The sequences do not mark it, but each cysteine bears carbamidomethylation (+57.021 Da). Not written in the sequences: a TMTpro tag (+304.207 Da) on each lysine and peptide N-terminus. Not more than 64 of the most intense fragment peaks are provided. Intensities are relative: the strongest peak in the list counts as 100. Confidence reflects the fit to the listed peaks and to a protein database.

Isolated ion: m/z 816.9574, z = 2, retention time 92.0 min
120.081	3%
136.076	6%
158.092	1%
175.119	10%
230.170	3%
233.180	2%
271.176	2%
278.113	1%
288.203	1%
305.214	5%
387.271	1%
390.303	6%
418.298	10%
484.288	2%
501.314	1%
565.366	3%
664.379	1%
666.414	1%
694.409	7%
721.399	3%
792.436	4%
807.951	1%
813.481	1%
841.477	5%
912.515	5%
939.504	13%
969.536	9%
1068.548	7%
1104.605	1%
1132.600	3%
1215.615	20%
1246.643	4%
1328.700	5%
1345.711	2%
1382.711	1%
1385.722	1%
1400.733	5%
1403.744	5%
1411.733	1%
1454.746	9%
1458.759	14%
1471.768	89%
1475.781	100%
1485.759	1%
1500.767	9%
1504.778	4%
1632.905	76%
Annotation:
* 175.119 = y1
* 288.203 = y2
* 387.271 = y3
* 501.314 = y4
* 664.379 = y5
* 721.399 = y6
* 792.436 = y7
* 939.504 = y8
* 1068.548 = y9
* 1215.615 = y10
* 418.298 = b1
* 565.366 = b2
* 694.409 = b3
* 841.477 = b4
* 912.515 = b5
* 969.536 = b6
* 1132.600 = b7
* 1246.643 = b8
* 1345.711 = b9
* 158.092 = y1-NH3
* 271.176 = y2-NH3
* 484.288 = y4-NH3
* 390.303 = a1
* 666.414 = a3
* 813.481 = a4
* 1104.605 = a7
* 807.951 = precursor-H2O 2+
* 1632.905 = precursor
* 120.081 = F immonium
* 136.076 = Y immonium
* 305.214 = whole tag
Potential peptides: {"LFEFAGYNVLR": "99%"}
Mods: only the fixed ones
Formula: C72[13C]7H118N16[15N]2O19
Share of listed intensity explained: 46%
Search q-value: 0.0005
Species: Rattus norvegicus
Order not fixed by the main ion series: none

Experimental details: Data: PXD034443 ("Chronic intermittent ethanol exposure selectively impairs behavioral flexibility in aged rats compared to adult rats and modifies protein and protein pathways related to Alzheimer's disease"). Sample organism: Rattus norvegicus. Experimental condition: material: hippocampus; time: aged (70 weeks old at start); tmt mix: ethanol gavage and water gavage rats; fraction: 19. enzyme=trypsin. The spectra were recorded on Q Exactive HF.